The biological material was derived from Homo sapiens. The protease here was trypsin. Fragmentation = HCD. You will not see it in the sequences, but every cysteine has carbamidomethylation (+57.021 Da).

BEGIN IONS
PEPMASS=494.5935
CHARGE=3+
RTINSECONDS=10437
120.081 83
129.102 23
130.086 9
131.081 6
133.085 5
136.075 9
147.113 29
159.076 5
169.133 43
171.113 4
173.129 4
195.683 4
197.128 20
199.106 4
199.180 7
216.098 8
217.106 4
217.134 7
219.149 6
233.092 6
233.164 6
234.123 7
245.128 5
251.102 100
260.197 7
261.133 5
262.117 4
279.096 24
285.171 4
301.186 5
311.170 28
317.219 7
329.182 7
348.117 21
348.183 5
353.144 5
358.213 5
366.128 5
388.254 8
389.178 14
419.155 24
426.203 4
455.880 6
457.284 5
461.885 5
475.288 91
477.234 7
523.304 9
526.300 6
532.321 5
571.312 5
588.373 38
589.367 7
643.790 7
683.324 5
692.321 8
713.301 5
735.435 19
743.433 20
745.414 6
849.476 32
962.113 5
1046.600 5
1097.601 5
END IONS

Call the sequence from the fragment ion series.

Neutral mass 1480.759 Da (precursor m/z 494.5935, 3+).

In the y series, reading runs from the C-terminus and begins at water plus a proton (19.018):
y1 147.113: +128.095 = K
y2 260.197: +113.084 = L/I
y3 317.219: +57.022 = G
y4 388.254: +71.035 = A
y5 475.288: +87.034 = S
y6 588.373: +113.085 = L/I
y7 735.435: +147.062 = F
y8 849.476: +114.041 = N
The gap from the last y ion to the whole peptide (MH+) is 632.29, which corresponds to a stretch of undetermined residues

b ladder as read from the N-terminus, with a proton (1.007) as the base:
b2 279.096: +278.089 = a gap that may be D + Y, or M + M(+15.99) (this step gives no order)
b3 366.128: +87.032 = S

Across the two ladders, b 366.128 to the complement of y 849.476: 267.17 = a stretch of undetermined residues

Putting the steps together: {278.089}S{267.17}NFLSAGLK. This is not a full sequence. I and L are not distinguished.

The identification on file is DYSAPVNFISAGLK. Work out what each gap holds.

- DY: calculated 278.090, observed 278.089
- APV: calculated 267.158, observed 267.17
Whole peptide: calculated 1480.756 Da, measured 1480.759.

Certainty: 99%
Annotated peaks:
m/z 120.081: imm F
m/z 129.102: y1-H2O
m/z 130.086: y1-NH3
m/z 131.081: int(SA-CO)
m/z 136.075: imm Y
m/z 147.113: y1
m/z 159.076: int(SA)
m/z 169.133: int(PV-CO)
m/z 171.113: int(GL)
m/z 197.128: int(PV)
m/z 216.098: int(SAG)
m/z 234.123: int(NF-CO)
m/z 251.102: a2
m/z 260.197: y2
m/z 262.117: int(NF)
m/z 279.096: b2
m/z 311.170: int(PVN)
m/z 317.219: y3
m/z 329.182: int(ISAG)
m/z 348.117: b3-H2O
m/z 366.128: b3
m/z 388.254: y4
m/z 419.155: b4-H2O
m/z 457.284: y5-H2O
m/z 475.288: y5
m/z 523.304: y10++
m/z 588.373: y6
m/z 735.435: y7
m/z 849.476: y8